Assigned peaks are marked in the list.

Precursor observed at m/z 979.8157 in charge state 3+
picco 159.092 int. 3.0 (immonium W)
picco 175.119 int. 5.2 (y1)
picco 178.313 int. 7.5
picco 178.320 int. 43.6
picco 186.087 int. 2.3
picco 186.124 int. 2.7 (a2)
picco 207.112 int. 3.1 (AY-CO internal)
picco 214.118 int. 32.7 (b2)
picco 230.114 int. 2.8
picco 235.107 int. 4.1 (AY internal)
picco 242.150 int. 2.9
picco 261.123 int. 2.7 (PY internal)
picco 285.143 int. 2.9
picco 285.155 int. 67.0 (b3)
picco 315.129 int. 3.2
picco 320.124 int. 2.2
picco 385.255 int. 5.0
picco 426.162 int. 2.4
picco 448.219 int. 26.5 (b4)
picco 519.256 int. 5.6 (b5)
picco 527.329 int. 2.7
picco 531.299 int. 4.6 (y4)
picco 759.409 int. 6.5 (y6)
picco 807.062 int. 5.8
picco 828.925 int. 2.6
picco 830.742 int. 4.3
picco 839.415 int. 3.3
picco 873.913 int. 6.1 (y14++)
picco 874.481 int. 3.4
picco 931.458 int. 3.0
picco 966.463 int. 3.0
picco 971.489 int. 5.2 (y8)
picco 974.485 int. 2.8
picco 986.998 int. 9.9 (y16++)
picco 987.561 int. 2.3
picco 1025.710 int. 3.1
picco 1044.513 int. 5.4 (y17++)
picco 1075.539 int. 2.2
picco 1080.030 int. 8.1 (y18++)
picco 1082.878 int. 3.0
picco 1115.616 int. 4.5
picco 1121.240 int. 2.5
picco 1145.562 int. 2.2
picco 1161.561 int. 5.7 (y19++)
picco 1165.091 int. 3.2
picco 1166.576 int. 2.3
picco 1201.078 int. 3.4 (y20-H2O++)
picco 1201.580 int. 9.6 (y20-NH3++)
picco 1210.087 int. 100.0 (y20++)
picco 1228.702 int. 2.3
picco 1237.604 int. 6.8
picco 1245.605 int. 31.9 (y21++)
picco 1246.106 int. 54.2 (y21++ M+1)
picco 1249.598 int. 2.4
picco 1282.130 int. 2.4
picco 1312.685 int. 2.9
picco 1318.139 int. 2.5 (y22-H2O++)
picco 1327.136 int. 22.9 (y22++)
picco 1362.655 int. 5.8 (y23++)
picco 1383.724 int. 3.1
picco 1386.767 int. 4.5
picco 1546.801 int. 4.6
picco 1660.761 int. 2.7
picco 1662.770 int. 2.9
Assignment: (carb)-GLAYAPYADLIWC(cam)ETAKPDLDEARR (prob. 85%)
Modifications: carbamylation on the N-terminus and carbamidomethylation on C13; Elemental formula: C130H197N35O41S; Theoretical neutral mass: 2936.4127 Da; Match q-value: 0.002; Precursor neutral mass: 2936.425 Da

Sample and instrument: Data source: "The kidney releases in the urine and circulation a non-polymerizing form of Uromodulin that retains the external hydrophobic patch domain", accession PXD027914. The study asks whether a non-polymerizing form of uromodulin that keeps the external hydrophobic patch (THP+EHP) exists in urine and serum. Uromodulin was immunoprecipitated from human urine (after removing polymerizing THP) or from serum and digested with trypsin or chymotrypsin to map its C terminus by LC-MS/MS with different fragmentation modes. Sample details: organism: Homo sapiens; method: Orbitrap Fusion Lumos, trypsin digest, EThcD. Digestion protease: trypsin. Method used for fragmentation: HCD.